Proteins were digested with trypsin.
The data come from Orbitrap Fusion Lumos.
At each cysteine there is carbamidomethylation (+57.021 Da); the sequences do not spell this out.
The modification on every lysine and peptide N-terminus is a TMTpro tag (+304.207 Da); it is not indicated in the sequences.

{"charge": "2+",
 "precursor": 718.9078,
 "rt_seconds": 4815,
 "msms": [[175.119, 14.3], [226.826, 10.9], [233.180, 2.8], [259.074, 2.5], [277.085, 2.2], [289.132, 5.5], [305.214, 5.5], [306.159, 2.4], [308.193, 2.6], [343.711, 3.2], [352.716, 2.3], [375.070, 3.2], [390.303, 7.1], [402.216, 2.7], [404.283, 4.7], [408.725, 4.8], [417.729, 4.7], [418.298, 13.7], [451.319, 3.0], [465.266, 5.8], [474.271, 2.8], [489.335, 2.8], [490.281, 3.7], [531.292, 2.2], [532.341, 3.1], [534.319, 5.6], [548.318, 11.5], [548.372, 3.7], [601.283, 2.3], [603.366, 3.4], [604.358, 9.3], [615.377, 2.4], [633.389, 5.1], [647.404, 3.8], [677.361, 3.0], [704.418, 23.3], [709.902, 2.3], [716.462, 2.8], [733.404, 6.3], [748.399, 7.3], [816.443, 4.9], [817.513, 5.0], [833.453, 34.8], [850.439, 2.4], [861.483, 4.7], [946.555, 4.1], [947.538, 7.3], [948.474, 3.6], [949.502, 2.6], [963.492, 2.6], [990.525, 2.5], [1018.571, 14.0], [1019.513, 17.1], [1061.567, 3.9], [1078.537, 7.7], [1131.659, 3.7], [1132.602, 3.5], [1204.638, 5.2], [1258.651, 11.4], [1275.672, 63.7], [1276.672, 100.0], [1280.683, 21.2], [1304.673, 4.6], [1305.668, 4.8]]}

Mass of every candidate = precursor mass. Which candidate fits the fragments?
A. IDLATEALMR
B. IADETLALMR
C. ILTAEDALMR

IADETLALMR, candidate B.

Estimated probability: 99%
Interpreted peaks: y1 at 175.12; y2 at 306.16; y4 at 490.28; y5 at 603.37; y6 at 704.42; y7 at 833.45; y8 at 948.47; y9 at 1019.51; b1 at 418.30; b2 at 489.34; b3 at 604.36; b4 at 733.40; b6 at 947.54; b7 at 1018.57; b8 at 1131.66; y2-NH3 at 289.13; y3-NH3 at 402.22; b5-H2O at 816.44; a1 at 390.30; precursor-H2O 2+ at 709.90; whole tag at 305.21